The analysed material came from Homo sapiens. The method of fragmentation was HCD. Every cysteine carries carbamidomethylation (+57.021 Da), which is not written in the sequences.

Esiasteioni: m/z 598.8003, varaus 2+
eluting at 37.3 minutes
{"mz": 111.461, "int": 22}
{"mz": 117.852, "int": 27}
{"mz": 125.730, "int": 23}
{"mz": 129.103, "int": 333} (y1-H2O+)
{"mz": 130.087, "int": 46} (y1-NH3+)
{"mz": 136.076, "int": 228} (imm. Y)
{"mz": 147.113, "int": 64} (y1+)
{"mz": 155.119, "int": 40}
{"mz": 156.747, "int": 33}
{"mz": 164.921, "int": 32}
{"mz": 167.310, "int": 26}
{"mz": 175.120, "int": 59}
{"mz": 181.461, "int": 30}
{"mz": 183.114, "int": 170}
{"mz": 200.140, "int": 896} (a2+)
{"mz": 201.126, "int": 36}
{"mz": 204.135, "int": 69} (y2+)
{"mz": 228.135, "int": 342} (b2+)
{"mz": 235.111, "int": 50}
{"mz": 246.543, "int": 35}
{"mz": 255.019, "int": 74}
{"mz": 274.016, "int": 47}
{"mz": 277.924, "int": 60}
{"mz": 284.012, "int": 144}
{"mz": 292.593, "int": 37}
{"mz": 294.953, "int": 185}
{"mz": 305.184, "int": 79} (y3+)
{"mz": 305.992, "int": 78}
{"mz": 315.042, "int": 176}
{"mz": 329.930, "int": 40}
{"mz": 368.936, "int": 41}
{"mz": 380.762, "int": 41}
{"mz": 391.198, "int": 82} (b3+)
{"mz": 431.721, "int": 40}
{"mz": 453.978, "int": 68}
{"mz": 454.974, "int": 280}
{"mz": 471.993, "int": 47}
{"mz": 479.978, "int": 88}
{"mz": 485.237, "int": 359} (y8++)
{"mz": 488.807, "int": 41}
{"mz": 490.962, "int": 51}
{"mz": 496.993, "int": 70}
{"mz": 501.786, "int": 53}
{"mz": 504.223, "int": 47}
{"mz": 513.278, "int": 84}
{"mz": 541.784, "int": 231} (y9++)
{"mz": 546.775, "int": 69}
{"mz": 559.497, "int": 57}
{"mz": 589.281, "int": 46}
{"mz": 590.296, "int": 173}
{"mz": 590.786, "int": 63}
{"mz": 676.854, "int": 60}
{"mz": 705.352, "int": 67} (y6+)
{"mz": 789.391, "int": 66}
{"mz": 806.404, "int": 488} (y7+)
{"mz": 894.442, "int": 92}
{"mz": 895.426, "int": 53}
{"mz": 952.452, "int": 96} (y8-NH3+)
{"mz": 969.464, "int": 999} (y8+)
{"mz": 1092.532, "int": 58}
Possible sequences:
- NLYTDRETGK: very high
PTMs: none
Calculated mass: 1195.5833 Da
Precursor mass error: +2.3 ppm
Protein: RNA-binding protein FUS (FUS, P35637)
Residues: 323-332
Taxon: Homo sapiens
Order not fixed by the main ion series: D5-E7